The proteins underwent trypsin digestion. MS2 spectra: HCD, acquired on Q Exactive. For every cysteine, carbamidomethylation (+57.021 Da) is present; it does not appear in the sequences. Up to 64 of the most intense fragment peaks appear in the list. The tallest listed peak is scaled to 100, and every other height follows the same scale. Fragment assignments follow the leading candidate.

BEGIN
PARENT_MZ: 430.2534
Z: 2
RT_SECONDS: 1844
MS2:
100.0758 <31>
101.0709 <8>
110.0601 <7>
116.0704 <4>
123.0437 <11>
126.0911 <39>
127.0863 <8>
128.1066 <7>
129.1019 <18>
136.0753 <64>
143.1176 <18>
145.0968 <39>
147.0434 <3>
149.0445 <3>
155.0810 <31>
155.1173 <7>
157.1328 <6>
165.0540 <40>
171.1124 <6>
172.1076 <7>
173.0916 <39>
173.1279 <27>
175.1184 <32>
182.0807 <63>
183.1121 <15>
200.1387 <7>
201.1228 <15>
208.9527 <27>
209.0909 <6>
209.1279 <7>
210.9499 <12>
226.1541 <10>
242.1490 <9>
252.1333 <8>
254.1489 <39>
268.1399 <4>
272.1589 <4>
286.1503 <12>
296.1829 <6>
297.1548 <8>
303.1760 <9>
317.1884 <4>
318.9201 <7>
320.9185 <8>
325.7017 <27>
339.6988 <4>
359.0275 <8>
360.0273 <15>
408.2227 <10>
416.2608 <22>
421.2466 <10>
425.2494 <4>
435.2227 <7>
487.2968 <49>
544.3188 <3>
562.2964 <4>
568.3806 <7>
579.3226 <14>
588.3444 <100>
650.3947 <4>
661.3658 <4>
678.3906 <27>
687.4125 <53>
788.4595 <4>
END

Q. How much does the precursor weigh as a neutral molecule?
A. 858.492 Da, found by subtracting 1.00728 from the m/z and multiplying the difference by 2.

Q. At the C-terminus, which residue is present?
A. Arginine (R)

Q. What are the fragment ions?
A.
- 588.3444: y5
- 687.4125: y6
- 487.2968: y4
- 173.0916: b2
- 254.1489: b3-H2O
- 145.0968: a2
- 175.1184: y1
- 155.0810: b2-H2O
- 173.1279: internal-TV-CO
- 416.2608: y3
- 183.1121: internal-TV-H2O
- 201.1228: internal-TV
- 286.1503: y2-NH3
- 421.2466: parent-H2O 2+
- 303.1760: y2
- 242.1490: internal-LQ
- 101.0709: immonium Q
- 788.4595: y7
- 272.1589: b3

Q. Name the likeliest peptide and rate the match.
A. {"ATVTALQR": "99%"}

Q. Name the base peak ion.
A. Peak at m/z 588.3444, assigned y5: the last 5 residues (TALQR), charge 1+.

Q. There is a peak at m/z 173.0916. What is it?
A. The peak at m/z 173.0916 belongs to b2, i.e. the first 2 residues (AT), charge 1+.